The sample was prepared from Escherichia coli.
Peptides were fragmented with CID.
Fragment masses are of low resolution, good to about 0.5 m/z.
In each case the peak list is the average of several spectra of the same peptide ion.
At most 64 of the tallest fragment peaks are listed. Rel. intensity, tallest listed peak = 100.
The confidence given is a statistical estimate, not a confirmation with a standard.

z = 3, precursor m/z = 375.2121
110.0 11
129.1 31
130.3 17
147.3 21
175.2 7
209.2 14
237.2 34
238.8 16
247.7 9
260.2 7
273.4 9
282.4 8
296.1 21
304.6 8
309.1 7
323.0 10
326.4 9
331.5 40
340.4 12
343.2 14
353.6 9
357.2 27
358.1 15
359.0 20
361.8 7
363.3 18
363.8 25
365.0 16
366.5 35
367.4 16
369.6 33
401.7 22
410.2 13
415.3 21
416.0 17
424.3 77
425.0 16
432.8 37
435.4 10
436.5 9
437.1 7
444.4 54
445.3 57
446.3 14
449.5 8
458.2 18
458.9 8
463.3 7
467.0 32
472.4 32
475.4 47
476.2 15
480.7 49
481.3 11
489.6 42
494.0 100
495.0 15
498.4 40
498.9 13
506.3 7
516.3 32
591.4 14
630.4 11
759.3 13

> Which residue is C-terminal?
Lysine (K)

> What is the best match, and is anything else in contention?
HVKENAANIK [0.99]

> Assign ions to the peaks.
y2 = 260.2 | y4 = 445.3 | y5 = 516.3 | y6 = 630.4 | y8^2 = 444.4 | y9^2 = 494.0 | b2 = 237.2 | b4^2 = 247.7 | b5^2 = 304.6 | b6^2 = 340.4 | b8^2 = 432.8 | b9^2 = 489.6 | y1-H2O = 129.1 | y3-NH3 = 357.2 | a2 = 209.2 | precursor-H2O^3 = 369.6 | y4 iso1 = 446.3

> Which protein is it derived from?
Tryptophanase (tnaA, P0A853), residues 441 to 450.

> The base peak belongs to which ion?
m/z 494.0 is identified as y9^2, representing the last 9 residues (VKENAANIK), charge 2+.

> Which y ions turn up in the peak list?
y2, y4, y5, y6, y8 and y9.

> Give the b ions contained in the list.
b2, b4, b5, b6, b8 and b9.